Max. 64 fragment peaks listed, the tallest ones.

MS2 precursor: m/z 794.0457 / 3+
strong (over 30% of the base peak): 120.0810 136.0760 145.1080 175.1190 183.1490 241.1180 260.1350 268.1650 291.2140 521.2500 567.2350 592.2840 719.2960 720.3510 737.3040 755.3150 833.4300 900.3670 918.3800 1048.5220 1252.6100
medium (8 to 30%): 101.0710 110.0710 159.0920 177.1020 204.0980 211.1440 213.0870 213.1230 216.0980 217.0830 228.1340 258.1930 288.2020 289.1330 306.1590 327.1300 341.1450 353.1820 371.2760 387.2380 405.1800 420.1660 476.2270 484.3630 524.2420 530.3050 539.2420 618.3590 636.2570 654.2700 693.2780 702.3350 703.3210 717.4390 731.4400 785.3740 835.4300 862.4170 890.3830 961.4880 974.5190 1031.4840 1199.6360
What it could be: {"[+144.1021]-DC[+57.0215]FSTYPLGFSQLQASQMR": "firm, 99%"}
Elemental formula: C101[13C]3H158N27[15N]O32S2; Error: +1.8 ppm; Cleavages seen: 15 of 18; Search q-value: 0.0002; Protein match: LETM1 domain-containing protein 1 (Letmd1, Q924L1); Protein positions: 237-255; Protein's organism: Mus musculus
Explained peaks: y1 +R at 175.12, y2 +M at 306.16, y4 +SQ at 521.25, y5 +A at 592.28, y6 +Q at 720.35, y7 +L at 833.43, y8 +Q at 961.49, y9 +S at 1048.52, y11 +GF at 1252.61, b1 +[+144.1021]-D at 260.14, b2 +C[+57.0215] at 420.17, b3 +F at 567.24, b4 +S at 654.27, b5 +T at 755.32, b6 +Y at 918.38, y2-17 at 289.13, y6-18 at 702.34, y6-17 at 703.32, y9-17 at 1031.48, b4-18 at 636.26, b5-18 at 737.30, b6-18 at 900.37, a3 at 539.24, a6 at 890.38, int PL-28 at 183.15, int PL at 211.14, int SQ at 216.10, int PLG at 268.17, Imm-Q at 101.07, Imm-F at 120.08, Imm-Y at 136.08, tag ion at 145.11

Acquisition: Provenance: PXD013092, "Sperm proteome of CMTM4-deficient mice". Organism(s): Mus musculus. Conditions of this sample: material: sperm; itraq mix: Cmtm4 knockout and wild type. Enzyme used for proteolysis: trypsin. The mass spectrometer used for acquisition was Q Exactive.